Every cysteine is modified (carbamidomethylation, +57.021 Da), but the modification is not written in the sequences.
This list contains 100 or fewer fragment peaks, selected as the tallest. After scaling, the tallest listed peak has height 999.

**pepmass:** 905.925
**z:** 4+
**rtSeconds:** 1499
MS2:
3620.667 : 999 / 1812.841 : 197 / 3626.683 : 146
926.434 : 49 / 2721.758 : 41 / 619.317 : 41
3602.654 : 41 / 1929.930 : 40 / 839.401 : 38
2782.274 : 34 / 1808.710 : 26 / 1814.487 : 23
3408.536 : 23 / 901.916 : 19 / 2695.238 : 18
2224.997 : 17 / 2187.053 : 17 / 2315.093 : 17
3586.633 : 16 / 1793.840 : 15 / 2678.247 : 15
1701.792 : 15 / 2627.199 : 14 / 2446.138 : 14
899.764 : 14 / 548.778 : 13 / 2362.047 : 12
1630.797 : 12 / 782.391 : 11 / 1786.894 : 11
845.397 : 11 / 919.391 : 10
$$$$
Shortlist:
1. GRPGSGASGVGNVYHFSDALKEEESYSGYGSSVNR (strong)
Mods: none | Theoretical neutral mass: 3619.6564 Da | Bonds covered: 8 of 34 | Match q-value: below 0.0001 | Neutral mass: 3619.671 Da | Order taken from the database: G1-V13, F16-L20, K21-E22, E23-Y26, G28-Y29, G30-R35
Peaks accounted for: y(6) 619.32, y(8) 839.40, y(9) 926.43, y(20) 2225.00, y(21) 2362.05, b(13)^2 548.78, b(20) 1929.93, b(22) 2187.05, b(26) 2695.24, b(27) 2782.27, prec 3620.67

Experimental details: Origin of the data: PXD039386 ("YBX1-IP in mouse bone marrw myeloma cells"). The sample is from Mus musculus. Sample details: material: bone marrow myeloma cells; treatment: immunoprecipitation with anti-YBX1 antibody; extract: YBX1 immunoprecipitate, in-gel trypsin digest. The digestion used trypsin. Instrument: Q Exactive HF; fragmentation: CID.